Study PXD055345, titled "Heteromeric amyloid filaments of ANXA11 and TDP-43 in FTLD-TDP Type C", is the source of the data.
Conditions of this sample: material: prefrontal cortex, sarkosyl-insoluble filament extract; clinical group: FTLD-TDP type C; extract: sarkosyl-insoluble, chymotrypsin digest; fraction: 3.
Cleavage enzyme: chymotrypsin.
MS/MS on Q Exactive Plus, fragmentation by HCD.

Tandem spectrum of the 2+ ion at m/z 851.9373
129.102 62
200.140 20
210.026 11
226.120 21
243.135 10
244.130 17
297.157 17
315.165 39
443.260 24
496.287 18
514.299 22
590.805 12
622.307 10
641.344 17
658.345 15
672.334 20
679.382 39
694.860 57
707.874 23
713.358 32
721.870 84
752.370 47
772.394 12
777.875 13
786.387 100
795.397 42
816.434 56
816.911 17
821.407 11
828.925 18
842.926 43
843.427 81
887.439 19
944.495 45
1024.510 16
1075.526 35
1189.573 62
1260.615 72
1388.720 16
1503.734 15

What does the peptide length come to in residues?
14 residues long.

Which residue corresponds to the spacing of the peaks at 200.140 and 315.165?
A gap of 115.025 fits aspartate (D), residue mass 115.027.

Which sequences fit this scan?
{"AKDKANMQHRYVEL": "99%"}

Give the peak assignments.
679.382: y5, 816.434: y6, 944.495: y7, 1075.526: y8, 1189.573: y9, 1260.615: y10, 1388.720: y11, 694.860: y11++, 1503.734: y12, 752.370: y12++, 200.140: b2, 315.165: b3, 443.260: b4, 514.299: b5, 887.439: b8, 1024.510: b9, 590.805: b10++, 672.334: b11++, 721.870: b12++, 786.387: b13++, 243.135: y2-H2O, 622.307: y10-NH3++, 297.157: b3-H2O, 496.287: b5-H2O, 713.358: b12-NH3++, 777.875: b13-NH3++, 842.926: p-H2O++, 843.427: p-NH3++, 244.130: int. KD

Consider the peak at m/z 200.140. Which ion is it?
The m/z 200.140 peak is b2, meaning the first 2 residues (AK), charge 1+.

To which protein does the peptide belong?
Heterogeneous nuclear ribonucleoprotein H2 (HNRNPH2, P55795), residues 346 to 359.

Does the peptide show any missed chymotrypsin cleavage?
1: after Y11.

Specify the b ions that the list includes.
b2, b3, b4, b5, b8, b9, b10, b11, b12 and b13.